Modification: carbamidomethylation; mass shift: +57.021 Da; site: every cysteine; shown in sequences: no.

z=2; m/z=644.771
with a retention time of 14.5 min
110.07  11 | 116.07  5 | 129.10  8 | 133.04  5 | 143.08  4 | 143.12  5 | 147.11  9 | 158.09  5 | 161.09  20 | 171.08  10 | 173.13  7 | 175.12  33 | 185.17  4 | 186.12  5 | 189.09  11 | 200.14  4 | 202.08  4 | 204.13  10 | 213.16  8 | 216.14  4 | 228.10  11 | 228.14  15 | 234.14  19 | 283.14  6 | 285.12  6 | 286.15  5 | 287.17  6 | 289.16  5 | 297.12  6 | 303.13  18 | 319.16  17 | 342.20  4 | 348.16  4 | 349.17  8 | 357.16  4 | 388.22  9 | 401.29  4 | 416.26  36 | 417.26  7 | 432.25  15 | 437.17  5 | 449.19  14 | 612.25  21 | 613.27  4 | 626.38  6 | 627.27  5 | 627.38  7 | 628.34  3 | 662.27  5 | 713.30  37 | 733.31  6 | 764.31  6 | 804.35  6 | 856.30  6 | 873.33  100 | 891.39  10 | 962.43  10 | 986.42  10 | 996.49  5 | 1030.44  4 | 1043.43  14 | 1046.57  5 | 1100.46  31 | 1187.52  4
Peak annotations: 133.04 = C(cam) immonium, 158.09 = y1-NH3, 161.09 = a2, 171.08 = b2-H2O, 175.12 = y1, 189.09 = b2, 202.08 = int. SGG, 228.10 = b3-H2O, 285.12 = b4-H2O, 289.16 = y2, 303.13 = b4, 437.17 = y6²⁺, 449.19 = y3, 612.25 = y4, 713.30 = y5, 856.30 = y6-NH3, 873.33 = y6, 986.42 = y7, 1043.43 = y8, 1100.46 = y9
Assignment: TSGGICTYCNR
P(correct): 0.99
Modifications: only the fixed ones | Elemental formula: C50H81N17O19S2 | Monoisotopic mass: 1287.5336 Da | Intensity explained: 52% | Backbone bonds with an ion: 9 of 10 | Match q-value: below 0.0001 | Species: Bos taurus | Order taken from the database: T1-S2

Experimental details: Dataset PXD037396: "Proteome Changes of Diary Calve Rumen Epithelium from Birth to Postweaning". Organism: Bos taurus. Experimental condition: strain: Holstein; material: rumen epithelium. The enzyme used for digestion was trypsin. Instrument: Q Exactive HF; fragmentation: HCD.